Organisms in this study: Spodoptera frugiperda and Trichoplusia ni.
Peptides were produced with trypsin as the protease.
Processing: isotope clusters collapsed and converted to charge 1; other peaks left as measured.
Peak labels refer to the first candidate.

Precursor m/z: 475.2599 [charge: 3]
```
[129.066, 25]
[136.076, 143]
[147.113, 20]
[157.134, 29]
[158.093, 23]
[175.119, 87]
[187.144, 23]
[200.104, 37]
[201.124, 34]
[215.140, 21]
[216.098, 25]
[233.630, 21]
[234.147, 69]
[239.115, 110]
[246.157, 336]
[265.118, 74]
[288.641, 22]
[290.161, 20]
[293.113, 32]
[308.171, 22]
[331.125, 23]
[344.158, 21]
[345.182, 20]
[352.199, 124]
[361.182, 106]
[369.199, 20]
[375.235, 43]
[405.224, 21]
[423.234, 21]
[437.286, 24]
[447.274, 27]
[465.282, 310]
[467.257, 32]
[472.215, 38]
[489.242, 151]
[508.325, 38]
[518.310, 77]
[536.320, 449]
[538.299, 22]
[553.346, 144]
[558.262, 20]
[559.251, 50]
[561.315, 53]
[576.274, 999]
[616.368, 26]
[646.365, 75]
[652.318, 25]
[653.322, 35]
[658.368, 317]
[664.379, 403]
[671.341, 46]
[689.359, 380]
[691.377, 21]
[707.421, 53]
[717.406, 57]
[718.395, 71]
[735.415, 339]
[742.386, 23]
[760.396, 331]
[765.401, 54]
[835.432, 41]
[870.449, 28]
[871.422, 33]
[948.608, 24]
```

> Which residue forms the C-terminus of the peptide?
R (arginine).

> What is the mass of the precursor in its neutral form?
By the relation M = (m/z − 1.00728) × 3, M is 1422.758 Da.

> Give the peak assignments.
- y1 +R, 175.119
- y2 +A, 246.157
- y3 +D, 361.182
- y4 +Q, 489.242
- y5 +S, 576.274
- y5++, 288.641
- y6 +L, 689.359
- y6++, 345.182
- y7 +A, 760.396
- b2 +HT, 239.115
- b3 +I, 352.199
- b4 +L, 465.282
- b5 +A, 536.320
- b6 +Q, 664.379
- b7 +A, 735.415
- y1-NH3, 158.093
- y3-NH3, 344.158
- y4-NH3, 472.215
- y5-H2O, 558.262
- y5-NH3, 559.251
- y7-H2O, 742.386
- y8-H2O, 870.449
- y8-NH3, 871.422
- b4-H2O, 447.274
- b5-H2O, 518.310
- b6-H2O, 646.365
- b7-H2O, 717.406
- b7-NH3, 718.395
- a4, 437.286
- a5, 508.325
- a7, 707.421
- internal TI-CO, 187.144
- internal AQ, 200.104
- internal LS, 201.124
- internal TI, 215.140
- internal SQ, 216.098
- internal SQD, 331.125

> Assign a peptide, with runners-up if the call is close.
1. HTILAQALSQDAR (prob. 99%)

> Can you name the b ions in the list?
b2, b3, b4, b5, b6 and b7.

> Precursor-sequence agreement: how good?
Calculated m/z: 475.2599; error: 0.0 ppm.

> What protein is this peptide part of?
Programmed cell death protein 5 (LOC113496100, A0A7E5VRV6, Trichoplusia ni), residues 45 to 57.

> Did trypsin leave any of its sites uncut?
None present.